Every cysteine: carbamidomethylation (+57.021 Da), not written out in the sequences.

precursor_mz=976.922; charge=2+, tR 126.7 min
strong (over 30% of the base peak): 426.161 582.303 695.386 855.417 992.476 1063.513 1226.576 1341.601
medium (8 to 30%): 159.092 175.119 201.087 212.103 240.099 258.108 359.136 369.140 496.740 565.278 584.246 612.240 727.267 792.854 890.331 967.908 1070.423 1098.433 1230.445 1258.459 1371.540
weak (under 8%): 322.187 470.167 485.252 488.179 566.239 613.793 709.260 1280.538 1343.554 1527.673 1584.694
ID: (-17.03)-QGAEGWDYAHCLPYFR
Confidence: 99%
Formula: C90H117N23O25S; Intensity explained: 94%; Backbone bonds with an ion: 13 of 15; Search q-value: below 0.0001; Protein: Choline dehydrogenase, mitochondrial (Chdh, Q6UPE0); Residues: 158-173; Species: Rattus norvegicus; Observed mass: 1951.829 Da; Residues whose order the peaks leave open: Q1-A3
Peak annotations: y1+ at 175.119, y2+ at 322.187, y3+ at 485.252, y4+ at 582.303, y5+ at 695.386, y6+ at 855.417, y7+ at 992.476, y8+ at 1063.513, y9+ at 1226.576, y9++ at 613.793, y10+ at 1341.601, y11+ at 1527.673, y12+ at 1584.694, y12++ at 792.854, b3+ at 240.099, b4+ at 369.140, b5+ at 426.161, b6+ at 612.240, b7+ at 727.267, b8+ at 890.331, b10+ at 1098.433, b11+ at 1258.459, b12+ at 1371.540, y4-NH3+ at 565.278, b7-H2O+ at 709.260, a3+ at 212.103, a6+ at 584.246, a12+ at 1343.554, precursor-H2O++ at 967.908, AE internal at 201.087, GAE internal at 258.108, GWD internal at 359.136, EGWD internal at 488.179, imm. W at 159.092

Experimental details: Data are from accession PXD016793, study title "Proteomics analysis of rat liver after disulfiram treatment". Species sampled: Rattus norvegicus. Peptides were generated by digestion with trypsin. Spectra were acquired by HCD fragmentation; the instrument was Q Exactive.